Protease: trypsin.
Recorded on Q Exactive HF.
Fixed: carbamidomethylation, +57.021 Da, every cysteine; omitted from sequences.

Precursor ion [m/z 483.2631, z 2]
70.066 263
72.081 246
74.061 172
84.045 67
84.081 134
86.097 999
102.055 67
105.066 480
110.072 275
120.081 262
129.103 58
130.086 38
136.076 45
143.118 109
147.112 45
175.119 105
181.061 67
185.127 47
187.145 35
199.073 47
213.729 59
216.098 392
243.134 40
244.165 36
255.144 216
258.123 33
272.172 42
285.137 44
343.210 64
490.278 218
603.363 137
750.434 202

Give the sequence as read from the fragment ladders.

The precursor ion (m/z 483.2631, charge 2+) has a neutral mass of 964.512 Da.

The y-ion series, read from the C-terminus, with a start of 19.018 (water plus a proton):
y1 175.119: +156.101 = R
y2 272.172: +97.053 = P
y3 343.210: +71.038 = A
y4 490.278: +147.068 = F
y5 603.363: +113.085 = L/I
y6 750.434: +147.071 = F
Taking the last y ion from MH+ leaves 215.08 = a gap that may be N + T, or Q + S (this step gives no order)

From these steps alone: [gap 215.08]FLFAPR. Read L as L or I.

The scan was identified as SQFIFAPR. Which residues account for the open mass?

- SQ: calculated 215.091, observed 215.08
The peptide's calculated mass is 964.513 Da.

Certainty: 99%
Ion assignments: 70.066 = P immonium; 84.045 = Q-NH3 immonium; 86.097 = L/I immonium; 120.081 = F immonium; 175.119 = y1; 199.073 = b2-NH3; 216.098 = b2; 255.144 = y2-NH3; 272.172 = y2; 343.210 = y3; 490.278 = y4; 603.363 = y5; 750.434 = y6